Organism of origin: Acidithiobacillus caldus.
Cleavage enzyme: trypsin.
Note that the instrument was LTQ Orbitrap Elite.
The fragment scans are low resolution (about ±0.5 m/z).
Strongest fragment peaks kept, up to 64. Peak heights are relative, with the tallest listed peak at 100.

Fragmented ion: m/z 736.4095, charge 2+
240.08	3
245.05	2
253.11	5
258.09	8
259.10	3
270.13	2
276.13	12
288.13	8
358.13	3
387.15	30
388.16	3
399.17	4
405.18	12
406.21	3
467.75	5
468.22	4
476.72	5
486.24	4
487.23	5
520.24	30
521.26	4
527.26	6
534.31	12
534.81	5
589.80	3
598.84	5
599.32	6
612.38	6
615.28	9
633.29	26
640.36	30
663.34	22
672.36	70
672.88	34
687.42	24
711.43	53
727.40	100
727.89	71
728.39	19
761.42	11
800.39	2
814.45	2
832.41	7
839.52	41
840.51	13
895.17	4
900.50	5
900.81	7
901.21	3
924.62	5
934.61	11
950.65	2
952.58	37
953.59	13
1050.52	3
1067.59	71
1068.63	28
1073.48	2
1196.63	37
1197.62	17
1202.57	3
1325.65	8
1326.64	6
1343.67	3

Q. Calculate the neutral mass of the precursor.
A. The calculation (m/z − 1.00728) × 2 returns 1470.804 Da.

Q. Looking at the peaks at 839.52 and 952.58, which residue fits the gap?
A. Gap of 113.06 observed, consistent with residue mass 113.08 for leucine or isoleucine (L/I).

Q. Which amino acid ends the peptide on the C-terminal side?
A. The residue is lysine (K).

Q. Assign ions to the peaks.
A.
| m/z | ion |
|---|---|
| 276.13 | y2 |
| 405.18 | y3 |
| 520.24 | y4 |
| 633.29 | y5 |
| 761.42 | y6 |
| 832.41 | y7 |
| 1073.48 | y9 |
| 1202.57 | y10 |
| 270.13 | b2 |
| 399.17 | b3 |
| 527.26 | b4 |
| 640.36 | b5 |
| 711.43 | b6 |
| 839.52 | b7 |
| 952.58 | b8 |
| 1067.59 | b9 |
| 534.31 | b9(2+) |
| 1196.63 | b10 |
| 1325.65 | b11 |
| 663.34 | b11(2+) |
| 258.09 | y2-H2O |
| 387.15 | y3-H2O |
| 615.28 | y5-H2O |
| 814.45 | y7-H2O |
| 253.11 | b2-NH3 |
| 934.61 | b8-H2O |
| 1050.52 | b9-NH3 |
| 612.38 | a5 |
| 924.62 | a8 |
| 727.40 | p-H2O(2+) |
| 406.21 | y3 M+1 |
| 521.26 | y4 M+1 |
| 840.51 | b7 M+1 |
| 953.59 | b8 M+1 |
| 1068.63 | b9 M+1 |
| 1197.62 | b10 M+1 |
| 1326.64 | b11 M+1 |

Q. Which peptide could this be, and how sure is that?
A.
* LREQLAKIDEEK 99%

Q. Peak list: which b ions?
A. b2, b3, b4, b5, b6, b7, b8, b9, b10 and b11.

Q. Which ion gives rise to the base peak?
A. At m/z 727.40 the ion is p-H2O(2+), which denotes the whole peptide after loss of water.